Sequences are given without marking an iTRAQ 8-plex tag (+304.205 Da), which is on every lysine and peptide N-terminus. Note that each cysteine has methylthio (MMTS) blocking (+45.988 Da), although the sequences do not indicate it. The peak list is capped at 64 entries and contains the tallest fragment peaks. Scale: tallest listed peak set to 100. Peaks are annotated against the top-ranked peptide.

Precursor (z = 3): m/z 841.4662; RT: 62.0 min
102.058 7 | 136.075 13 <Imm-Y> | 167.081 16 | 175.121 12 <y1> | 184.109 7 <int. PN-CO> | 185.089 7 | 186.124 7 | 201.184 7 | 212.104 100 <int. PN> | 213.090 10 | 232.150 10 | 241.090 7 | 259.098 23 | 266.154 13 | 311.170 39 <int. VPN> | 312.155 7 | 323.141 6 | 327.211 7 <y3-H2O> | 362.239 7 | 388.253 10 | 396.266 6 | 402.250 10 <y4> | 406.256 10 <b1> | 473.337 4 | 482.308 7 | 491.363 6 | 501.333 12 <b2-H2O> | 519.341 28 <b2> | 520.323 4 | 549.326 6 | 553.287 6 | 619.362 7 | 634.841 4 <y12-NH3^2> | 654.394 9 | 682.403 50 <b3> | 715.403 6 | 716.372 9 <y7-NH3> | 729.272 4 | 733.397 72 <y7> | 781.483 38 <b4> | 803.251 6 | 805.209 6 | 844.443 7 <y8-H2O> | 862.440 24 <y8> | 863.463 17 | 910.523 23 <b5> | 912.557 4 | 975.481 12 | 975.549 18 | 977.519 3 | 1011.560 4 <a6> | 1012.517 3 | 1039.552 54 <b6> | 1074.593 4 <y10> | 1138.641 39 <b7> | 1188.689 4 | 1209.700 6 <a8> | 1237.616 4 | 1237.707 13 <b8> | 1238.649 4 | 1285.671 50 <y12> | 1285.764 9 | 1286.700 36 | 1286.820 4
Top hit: TLYVEEVVPNVIEPSFGLGR
Certainty: confident
Molecular formula: C109[13C]7H184N27[15N]O34; Explained intensity: 65%; Bond coverage: 13 of 19; Protein match: Glycine--tRNA ligase (GARS1, P41250); Species: Homo sapiens; Measured neutral mass: 2521.377 Da; Order not fixed by the main ion series: P9-N10, V11-I12, P14-F16, G17-G19

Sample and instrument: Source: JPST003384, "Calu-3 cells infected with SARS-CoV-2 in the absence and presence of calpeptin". Species: Homo sapiens. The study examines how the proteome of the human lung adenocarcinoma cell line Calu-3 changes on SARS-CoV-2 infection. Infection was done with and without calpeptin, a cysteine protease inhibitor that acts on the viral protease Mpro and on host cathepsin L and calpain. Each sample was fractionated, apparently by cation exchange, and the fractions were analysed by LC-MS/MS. The sample: strain: Calu-3; material: cells. Proteolytic enzyme: trypsin. The experiment used TripleTOF 5600 as its mass spectrometer.